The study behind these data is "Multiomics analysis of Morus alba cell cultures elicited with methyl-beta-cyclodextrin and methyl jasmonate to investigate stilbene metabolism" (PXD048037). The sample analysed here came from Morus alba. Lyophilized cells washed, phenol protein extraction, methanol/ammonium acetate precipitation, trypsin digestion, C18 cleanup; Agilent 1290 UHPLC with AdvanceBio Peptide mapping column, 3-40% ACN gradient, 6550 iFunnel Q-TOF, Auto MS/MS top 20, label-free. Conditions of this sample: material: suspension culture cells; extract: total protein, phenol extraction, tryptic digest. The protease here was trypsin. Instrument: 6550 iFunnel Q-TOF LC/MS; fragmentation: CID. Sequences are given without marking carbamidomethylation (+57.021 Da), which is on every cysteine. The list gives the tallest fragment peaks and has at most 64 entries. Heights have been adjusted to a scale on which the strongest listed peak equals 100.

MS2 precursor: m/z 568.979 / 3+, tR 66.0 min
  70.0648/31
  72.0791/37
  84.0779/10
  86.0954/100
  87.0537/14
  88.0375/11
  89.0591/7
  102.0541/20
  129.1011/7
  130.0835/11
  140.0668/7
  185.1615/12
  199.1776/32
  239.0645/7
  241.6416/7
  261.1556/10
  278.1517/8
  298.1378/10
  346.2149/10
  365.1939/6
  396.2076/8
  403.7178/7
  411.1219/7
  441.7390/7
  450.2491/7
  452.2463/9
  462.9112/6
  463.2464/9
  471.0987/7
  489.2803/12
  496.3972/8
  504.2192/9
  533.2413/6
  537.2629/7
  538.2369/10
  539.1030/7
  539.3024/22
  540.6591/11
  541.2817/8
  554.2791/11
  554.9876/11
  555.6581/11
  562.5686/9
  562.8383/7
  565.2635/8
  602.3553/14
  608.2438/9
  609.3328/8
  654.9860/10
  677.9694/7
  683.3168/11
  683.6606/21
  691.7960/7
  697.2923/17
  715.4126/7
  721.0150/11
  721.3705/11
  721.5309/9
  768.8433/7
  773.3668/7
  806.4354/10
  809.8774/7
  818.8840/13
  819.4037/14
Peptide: IVHIDIDPAEIGK(+43.01)NK
Confidence: about even
Interpreted peaks: y2 (261.1556), y4 (489.2803), y5 (602.3553), y8++ (450.2491), b6++ (346.2149), b7 (806.4354), b7++ (403.7178), b8++ (452.2463), y1-H2O (129.1011), y1-NH3 (130.0835), y8-NH3++ (441.7390), a2 (185.1615), int PAE (298.1378), Imm-P (70.0648), Imm-V (72.0791), Imm-L/I (86.0954), Imm-N (87.0537), Imm-D (88.0375), Imm-E (102.0541)